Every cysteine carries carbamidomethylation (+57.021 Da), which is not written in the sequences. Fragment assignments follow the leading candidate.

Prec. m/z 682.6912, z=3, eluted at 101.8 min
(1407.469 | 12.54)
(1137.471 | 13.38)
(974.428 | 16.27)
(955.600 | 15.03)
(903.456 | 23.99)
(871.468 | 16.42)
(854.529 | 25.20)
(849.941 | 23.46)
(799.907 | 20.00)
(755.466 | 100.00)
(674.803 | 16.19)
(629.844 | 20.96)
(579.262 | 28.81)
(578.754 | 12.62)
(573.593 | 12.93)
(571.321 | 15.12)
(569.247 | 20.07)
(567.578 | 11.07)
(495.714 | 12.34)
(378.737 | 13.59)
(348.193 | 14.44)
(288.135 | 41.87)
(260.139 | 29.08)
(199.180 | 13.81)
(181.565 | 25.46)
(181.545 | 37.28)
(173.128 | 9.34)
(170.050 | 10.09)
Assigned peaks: 755.466 is y7, 854.529 is y8, 955.600 is y9, 288.135 is b2, 871.468 is y17-NH3²⁺, 260.139 is a2
Candidate: TWGADVVNM(+15.99)TTVPEVVLAK [60%]

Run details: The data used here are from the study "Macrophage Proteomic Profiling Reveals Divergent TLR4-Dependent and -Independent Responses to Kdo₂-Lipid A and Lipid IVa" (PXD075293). The specimen is from Mus musculus. Experimental condition: strain: immortalized bone-marrow-derived macrophages (iBMDM); material: cells; genotype: wild type; treatment: Pam3CSK4 priming then transfected Kdo2-lipid A (double stimulation); time: 6 h priming then 24 h transfection. The protease here was trypsin. MS/MS on LTQ Orbitrap Elite, fragmentation by HCD.